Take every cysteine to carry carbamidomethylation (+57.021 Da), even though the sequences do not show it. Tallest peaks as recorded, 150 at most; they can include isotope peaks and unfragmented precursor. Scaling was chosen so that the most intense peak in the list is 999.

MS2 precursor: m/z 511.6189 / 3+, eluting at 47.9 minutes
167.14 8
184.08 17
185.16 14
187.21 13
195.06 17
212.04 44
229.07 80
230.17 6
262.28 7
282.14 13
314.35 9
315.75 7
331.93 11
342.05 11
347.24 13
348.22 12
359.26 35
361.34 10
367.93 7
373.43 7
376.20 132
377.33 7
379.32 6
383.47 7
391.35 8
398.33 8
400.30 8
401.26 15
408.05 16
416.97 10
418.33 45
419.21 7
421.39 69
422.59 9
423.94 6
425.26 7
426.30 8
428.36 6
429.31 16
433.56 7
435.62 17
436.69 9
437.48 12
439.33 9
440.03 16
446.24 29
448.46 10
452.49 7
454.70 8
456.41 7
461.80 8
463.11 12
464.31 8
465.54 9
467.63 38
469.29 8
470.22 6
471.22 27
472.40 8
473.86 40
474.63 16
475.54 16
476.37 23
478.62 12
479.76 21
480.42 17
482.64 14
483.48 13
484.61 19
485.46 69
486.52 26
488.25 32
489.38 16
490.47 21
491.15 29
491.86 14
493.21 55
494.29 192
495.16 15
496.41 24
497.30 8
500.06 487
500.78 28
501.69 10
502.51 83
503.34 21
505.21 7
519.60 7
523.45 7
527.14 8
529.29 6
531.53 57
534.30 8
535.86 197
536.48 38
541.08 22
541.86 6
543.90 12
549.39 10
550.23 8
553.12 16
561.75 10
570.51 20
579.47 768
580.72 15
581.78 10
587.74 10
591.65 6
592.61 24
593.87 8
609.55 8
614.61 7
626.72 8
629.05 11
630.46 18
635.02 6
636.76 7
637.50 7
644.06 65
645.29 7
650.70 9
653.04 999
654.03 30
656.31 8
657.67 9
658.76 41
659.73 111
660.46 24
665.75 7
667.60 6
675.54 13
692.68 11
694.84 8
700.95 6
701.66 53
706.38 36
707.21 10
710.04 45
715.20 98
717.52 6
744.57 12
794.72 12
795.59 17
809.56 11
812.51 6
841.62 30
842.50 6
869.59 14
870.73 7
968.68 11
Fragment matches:
418.33 → y4
531.53 → y5 +I
841.62 → y8 +PNV
421.39 → y8²⁺
485.46 → y9²⁺ +K
535.86 → y10²⁺ +T
579.47 → y11²⁺ +S
653.04 → y12²⁺ +F
710.04 → y13²⁺ +N
229.07 → b2 +NN
376.20 → b3 +F
212.04 → b2-NH3
359.26 → b3-NH3
446.24 → b4-NH3
377.33 → b3+i
419.21 → y4+i
842.50 → y8+i
Proposed sequence: NNFSTKPNVIAVTK
Match probability: 99%
Competing matches: none
Theoretical neutral mass: 1531.8358 Da
Precursor mass error: -0.6 ppm
Matched intensity: 49%
Bond coverage: 8 of 13
Source protein: Pyridoxal phosphate homeostasis protein (NWMN_1098, A0A0H3K8A7)
Residues: 21-34
Protein's organism: Staphylococcus aureus
Observed mass: 1531.835 Da
Order not shown by the fragments: P7-V9, A11-K14

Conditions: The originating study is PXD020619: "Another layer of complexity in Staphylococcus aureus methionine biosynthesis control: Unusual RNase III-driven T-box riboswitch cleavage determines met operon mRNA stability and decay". Derived from Staphylococcus aureus subsp. aureus str. Newman. Cleavage enzyme: trypsin. The data were collected using CID fragmentation. Expect fragment mass errors of up to 0.5 m/z.